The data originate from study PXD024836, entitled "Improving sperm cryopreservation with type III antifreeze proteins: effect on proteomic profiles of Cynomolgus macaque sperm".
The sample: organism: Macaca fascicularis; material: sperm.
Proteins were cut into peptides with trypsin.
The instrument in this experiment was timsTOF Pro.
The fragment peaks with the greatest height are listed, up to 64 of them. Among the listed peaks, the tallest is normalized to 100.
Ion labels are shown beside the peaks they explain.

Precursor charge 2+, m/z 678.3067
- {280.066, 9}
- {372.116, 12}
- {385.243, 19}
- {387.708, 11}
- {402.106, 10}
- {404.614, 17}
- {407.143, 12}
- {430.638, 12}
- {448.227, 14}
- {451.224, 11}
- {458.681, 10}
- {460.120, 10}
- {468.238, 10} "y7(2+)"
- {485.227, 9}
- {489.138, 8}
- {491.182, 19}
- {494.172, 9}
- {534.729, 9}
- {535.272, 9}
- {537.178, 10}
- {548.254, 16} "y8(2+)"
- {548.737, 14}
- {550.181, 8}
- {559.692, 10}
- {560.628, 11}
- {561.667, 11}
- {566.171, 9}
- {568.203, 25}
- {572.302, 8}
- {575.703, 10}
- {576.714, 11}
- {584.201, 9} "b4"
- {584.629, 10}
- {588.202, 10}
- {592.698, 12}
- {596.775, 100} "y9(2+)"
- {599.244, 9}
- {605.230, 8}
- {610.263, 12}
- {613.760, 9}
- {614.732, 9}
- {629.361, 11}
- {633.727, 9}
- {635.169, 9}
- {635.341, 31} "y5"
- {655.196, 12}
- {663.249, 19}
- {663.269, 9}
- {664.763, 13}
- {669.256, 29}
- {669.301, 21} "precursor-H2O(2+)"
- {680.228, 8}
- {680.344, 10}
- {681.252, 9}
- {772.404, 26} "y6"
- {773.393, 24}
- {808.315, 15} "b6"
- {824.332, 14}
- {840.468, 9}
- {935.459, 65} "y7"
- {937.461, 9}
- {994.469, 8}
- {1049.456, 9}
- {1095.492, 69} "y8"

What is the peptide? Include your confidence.
YPC(+57.02)YHSYLPR (99%)

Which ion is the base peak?
m/z 596.775 is due to y9(2+), that is, the last 9 residues (PCYHSYLPR), charge 2+.

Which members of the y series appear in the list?
y5, y6, y7, y8 and y9.

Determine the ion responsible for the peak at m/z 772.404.
m/z 772.404 is assigned as y6, that is, the last 6 residues (HSYLPR), charge 1+.